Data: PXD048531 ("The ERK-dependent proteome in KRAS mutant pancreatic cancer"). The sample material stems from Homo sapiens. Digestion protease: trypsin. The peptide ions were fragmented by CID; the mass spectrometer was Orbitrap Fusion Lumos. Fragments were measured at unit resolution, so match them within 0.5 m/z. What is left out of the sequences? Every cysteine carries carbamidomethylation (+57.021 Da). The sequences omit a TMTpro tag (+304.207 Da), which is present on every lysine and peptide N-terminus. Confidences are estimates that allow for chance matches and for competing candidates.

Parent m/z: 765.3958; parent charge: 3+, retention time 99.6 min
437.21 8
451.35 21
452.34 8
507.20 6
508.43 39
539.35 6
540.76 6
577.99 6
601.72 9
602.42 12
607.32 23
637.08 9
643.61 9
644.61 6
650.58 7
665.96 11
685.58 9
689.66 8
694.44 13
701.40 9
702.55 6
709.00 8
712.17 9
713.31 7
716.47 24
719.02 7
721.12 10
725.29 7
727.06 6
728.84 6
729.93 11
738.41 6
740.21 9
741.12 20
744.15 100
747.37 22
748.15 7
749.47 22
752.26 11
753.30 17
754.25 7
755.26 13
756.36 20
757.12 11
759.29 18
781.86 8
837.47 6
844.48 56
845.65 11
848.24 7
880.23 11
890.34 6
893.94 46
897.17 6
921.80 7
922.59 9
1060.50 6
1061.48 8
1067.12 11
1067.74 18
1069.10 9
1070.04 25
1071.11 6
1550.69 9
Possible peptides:
  EYFSWEGAFQ[Deamidated]HVGK - 0.55
Annotation:
437.21 8 y5++
451.35 21 y1
452.34 8 y1 M+1
507.20 6 none
508.43 39 y2
539.35 6 none
540.76 6 none
577.99 6 none
601.72 9 none
602.42 12 b7++
607.32 23 y3
637.08 9 none
643.61 9 none
644.61 6 none
650.58 7 none
665.96 11 none
685.58 9 none
689.66 8 none
694.44 13 none
701.40 9 none
702.55 6 none
709.00 8 none
712.17 9 none
713.31 7 none
716.47 24 none
719.02 7 none
721.12 10 none
725.29 7 none
727.06 6 none
728.84 6 none
729.93 11 none
738.41 6 none
740.21 9 none
741.12 20 none
744.15 100 y4 or b3
747.37 22 none
748.15 7 none
749.47 22 none
752.26 11 none
753.30 17 none
754.25 7 none
755.26 13 none
756.36 20 none
757.12 11 none
759.29 18 prec-H2O+++
781.86 8 none
837.47 6 none
844.48 56 b11++
845.65 11 none
848.24 7 none
880.23 11 none
890.34 6 none
893.94 46 b12++
897.17 6 none
921.80 7 none
922.59 9 b13++
1060.50 6 none
1061.48 8 none
1067.12 11 none
1067.74 18 none
1069.10 9 none
1070.04 25 none
1071.11 6 none
1550.69 9 y11 or b10